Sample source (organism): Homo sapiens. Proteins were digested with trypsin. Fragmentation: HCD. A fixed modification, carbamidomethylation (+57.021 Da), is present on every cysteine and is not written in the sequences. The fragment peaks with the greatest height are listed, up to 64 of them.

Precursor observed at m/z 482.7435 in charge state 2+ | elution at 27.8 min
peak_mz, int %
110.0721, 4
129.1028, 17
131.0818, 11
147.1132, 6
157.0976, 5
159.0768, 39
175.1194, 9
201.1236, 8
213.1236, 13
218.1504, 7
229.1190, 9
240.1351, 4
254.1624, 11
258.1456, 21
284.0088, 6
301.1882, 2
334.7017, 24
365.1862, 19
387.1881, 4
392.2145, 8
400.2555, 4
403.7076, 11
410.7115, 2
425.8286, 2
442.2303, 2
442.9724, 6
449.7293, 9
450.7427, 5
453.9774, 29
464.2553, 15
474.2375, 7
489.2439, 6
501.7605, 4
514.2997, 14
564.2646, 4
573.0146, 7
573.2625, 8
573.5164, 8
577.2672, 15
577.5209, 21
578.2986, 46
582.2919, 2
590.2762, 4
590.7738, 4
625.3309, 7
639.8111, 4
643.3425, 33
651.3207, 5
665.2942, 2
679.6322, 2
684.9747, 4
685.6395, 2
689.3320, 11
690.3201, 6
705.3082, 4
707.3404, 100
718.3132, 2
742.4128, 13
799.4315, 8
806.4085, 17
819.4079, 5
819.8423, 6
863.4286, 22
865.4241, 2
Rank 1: TGVENVM(+15.99)AK - firm
Modified residues: oxidation on M7; Elemental formula: C39H69N11O15S; Mass error: +3.0 ppm; Share of listed intensity explained: 64%; Bonds covered: 8 of 8; From protein: Interleukin-1 receptor-associated kinase-like 2 (IRAK2, O43187); Protein positions: 444-452; Protein's organism: Homo sapiens; Observed mass: 963.472 Da
Assignments: y_1-18 129.1028 | a_2 131.0818 | y_1 147.1132 | internal GV 157.0976 | b_2 159.0768 | y_2-17 201.1236 | y_2 218.1504 | internal VE 229.1190 | b_3-18 240.1351 | b_3 258.1456 | y_3-64 301.1882 | y_3 365.1862 | b_4 387.1881 | y_4-64 400.2555 | y_7^2 403.7076 | internal VENV 442.2303 | precursor-64^2 450.7427 | y_4 464.2553 | y_5-64 514.2997 | y_5 578.2986 | b_6-18 582.2919 | y_6-64 643.3425 | y_6-18 689.3320 | y_6-17 690.3201 | y_6 707.3404 | y_7-64 742.4128 | y_8-64 799.4315 | y_7 806.4085 | y_8 863.4286